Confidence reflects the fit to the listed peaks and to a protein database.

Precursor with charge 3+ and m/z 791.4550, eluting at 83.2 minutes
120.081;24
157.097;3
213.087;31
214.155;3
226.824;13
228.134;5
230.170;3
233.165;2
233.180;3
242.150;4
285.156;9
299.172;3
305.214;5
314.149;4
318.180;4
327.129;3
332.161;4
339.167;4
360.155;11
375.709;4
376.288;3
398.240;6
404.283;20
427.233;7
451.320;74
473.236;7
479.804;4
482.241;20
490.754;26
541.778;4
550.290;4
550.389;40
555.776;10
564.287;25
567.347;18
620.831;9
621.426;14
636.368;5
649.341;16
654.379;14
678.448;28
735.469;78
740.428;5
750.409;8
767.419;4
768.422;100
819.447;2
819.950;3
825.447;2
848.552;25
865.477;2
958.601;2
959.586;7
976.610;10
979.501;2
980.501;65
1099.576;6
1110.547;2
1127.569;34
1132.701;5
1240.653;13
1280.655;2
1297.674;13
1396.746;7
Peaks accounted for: 768.422 -> b4, 735.469 -> y5, 451.320 -> y1, 980.501 -> b6, 550.389 -> y2, 1127.569 -> b7, 213.087 -> internal PD, 678.448 -> y4, 848.552 -> y6, 120.081 -> Imm-F, 404.283 -> b1, 567.347 -> b2, 621.426 -> y3, 654.379 -> b3, 1240.653 -> b8, 1297.674 -> b9, 360.155 -> internal PDF, 976.610 -> y7, 285.156 -> internal GVQ, 750.409 -> b4-H2O, 959.586 -> y7-NH3, 1396.746 -> b10, 473.236 -> internal PDFI, 1099.576 -> a7, 398.240 -> internal IGVQ, 305.214 -> whole tag, 636.368 -> b3-H2O, 228.134 -> internal VQ, 1132.701 -> y9, 740.428 -> a4, 242.150 -> internal QL, 318.180 -> internal FIG, 157.097 -> internal GV, 214.155 -> internal QL-CO, 299.172 -> internal QLG, 376.288 -> a1, 327.129 -> internal NPD, 865.477 -> b5, 1110.547 -> b7-NH3, 1280.655 -> b9-NH3
Match: (+304.21)-VYSNPDFIGVQLGGAVK(+304.21)
Probability correct: 99%
Also possible: none
Modifications: a TMTpro tag on the N-terminus and a TMTpro tag on K17 | Molecular formula: C97[13C]14H176N22[15N]4O30 | Monoisotopic mass: 2371.3397 Da | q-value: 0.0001 | Order not shown by the fragments: none

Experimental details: Cleaved with trypsin. Measured on Orbitrap Fusion Lumos.